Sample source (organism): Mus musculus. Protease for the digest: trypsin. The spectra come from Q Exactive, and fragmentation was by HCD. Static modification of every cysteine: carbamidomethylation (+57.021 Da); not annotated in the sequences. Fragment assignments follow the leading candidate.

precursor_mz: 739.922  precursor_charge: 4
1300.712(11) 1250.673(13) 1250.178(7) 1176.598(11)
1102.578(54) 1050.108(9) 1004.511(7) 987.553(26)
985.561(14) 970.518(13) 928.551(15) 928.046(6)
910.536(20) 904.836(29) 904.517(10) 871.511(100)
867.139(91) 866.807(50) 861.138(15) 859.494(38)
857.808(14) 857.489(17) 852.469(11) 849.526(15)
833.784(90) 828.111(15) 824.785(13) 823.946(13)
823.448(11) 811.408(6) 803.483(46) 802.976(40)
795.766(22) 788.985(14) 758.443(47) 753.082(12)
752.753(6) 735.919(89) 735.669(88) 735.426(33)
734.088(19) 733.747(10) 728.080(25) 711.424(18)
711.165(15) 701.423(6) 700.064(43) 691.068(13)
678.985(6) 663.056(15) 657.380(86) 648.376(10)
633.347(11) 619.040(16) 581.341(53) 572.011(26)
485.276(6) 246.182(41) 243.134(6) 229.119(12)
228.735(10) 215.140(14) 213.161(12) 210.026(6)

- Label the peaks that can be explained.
  871.511 b15++
867.139 b23+++ isotope
833.784 b22+++
735.919 prec-NH3++++ isotope
735.669 prec-NH3++++
657.380 b17+++
1102.578 y10
581.341 b15+++
866.807 b23+++
758.443 y7
803.483 b14++ isotope
700.064 b18+++
246.182 y2
802.976 b14++
859.494 y8
735.426 prec-H2O++++
987.553 y9
795.766 b21+++
734.088 b19+++ isotope
619.040 b16+++
711.165 y25++++
985.561 b17++
215.140 int(LE-CO)
1250.673 b22++ isotope
970.518 y9-NH3
753.082 b20+++ isotope
213.161 int(VI)
229.119 b2
648.376 b11++
904.517 b24+++
733.747 b19+++
1250.178 b22++
243.134 int(LE)
928.046 b16++
752.753 b20+++
701.423 y6
485.276 y9-H2O++

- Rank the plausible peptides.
  DILGDRVKLERPVIHIDQTGENVIVK, confident, 99%